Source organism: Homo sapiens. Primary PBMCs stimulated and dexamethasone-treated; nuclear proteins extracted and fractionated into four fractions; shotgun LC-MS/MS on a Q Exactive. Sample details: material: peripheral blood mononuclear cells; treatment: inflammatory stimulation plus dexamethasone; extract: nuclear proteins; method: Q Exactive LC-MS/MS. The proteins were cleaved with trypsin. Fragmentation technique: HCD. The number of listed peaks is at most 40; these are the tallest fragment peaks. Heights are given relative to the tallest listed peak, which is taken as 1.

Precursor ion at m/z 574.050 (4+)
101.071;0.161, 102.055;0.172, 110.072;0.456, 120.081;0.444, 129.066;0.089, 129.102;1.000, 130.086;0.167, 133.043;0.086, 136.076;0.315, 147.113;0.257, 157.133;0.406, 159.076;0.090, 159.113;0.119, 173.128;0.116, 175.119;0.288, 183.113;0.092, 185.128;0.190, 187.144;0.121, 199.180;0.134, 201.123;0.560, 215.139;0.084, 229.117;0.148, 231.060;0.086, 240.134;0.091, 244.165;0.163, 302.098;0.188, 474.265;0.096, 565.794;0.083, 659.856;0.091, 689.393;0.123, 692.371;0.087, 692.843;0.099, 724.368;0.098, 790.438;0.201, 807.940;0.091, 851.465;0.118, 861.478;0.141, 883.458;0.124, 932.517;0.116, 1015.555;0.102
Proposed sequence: LADDLSTLQEKM[+15.9949]AATSKEVAR
Assignment confidence: strong, 90%
Mods: oxidation on M12
Formula: C95H165N27O36S
Source protein: Nuclear mitotic apparatus protein 1 (NUMA1, Q14980)
Location: 898-918
Taxon: Homo sapiens
Precursor neutral mass: 2292.171 Da
Peak labels: 101.071 = Imm-Q | 102.055 = Imm-E | 157.133 = a2 | 175.119 = y1 | 185.128 = b2 | 302.098 = int. ADD | 474.265 = y4 | 689.393 = y6 | 724.368 = y13-NH3++ | 790.438 = y7 | 851.465 = y16-CH4SO++ | 861.478 = y8 | 883.458 = y16++ | 932.517 = y9 | 1015.555 = y10-CH4SO